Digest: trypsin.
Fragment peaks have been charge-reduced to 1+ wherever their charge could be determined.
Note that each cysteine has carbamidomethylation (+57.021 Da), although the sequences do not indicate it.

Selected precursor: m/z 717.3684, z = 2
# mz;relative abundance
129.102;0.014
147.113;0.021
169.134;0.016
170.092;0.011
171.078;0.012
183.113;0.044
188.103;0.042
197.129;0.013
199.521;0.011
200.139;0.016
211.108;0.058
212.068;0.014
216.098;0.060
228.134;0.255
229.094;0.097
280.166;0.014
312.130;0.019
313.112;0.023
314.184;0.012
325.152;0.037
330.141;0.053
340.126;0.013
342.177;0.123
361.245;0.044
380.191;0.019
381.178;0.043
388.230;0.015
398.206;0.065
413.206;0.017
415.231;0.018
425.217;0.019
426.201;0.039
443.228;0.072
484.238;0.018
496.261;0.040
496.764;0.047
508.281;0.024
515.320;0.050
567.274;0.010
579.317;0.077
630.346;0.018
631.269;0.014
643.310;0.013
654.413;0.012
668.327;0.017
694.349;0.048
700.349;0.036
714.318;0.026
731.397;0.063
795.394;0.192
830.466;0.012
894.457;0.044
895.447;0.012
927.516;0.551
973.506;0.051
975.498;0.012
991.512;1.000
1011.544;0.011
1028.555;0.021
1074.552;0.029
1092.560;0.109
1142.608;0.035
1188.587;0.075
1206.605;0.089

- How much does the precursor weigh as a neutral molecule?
  First m/z − 1.00728, then × 2: 1432.722 Da.

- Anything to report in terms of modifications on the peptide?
  Modified: yes (oxidation on M10).

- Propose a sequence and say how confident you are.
  INNTPVTDAM(ox)TLK
Estimated probability: 0.99

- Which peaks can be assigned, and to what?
  y1 +K at 147.113, y3 +TL at 361.245, y4 +M(ox) at 508.281, y5 +A at 579.317, y6 +D at 694.349, y7 +T at 795.394, y7++ at 398.206, y8 +V at 894.457, y9 +P at 991.512, y9++ at 496.261, y10 +T at 1092.560, y11 +N at 1206.605, b2 +IN at 228.134, b3 +N at 342.177, b4 +T at 443.228, y1-H2O at 129.102, y5-CH4SO at 515.320, y6-CH4SO at 630.346, y7-CH4SO at 731.397, y8-CH4SO at 830.466, y9-CH4SO at 927.516, y9-H2O at 973.506, y10-H2O at 1074.552, y11-CH4SO at 1142.608, y11-H2O at 1188.587, b2-NH3 at 211.108, b3-NH3 at 325.152, b4-H2O at 425.217, b4-NH3 at 426.201, a2 at 200.139, a3 at 314.184, a4 at 415.231, PV-CO internal at 169.134, NT-CO internal at 188.103, PV internal at 197.129, NT internal at 216.098, NN internal at 229.094, NNT-H2O internal at 312.130, NNT internal at 330.141, PVTD internal at 413.206, PVTDA internal at 484.238, y9++ 13C at 496.764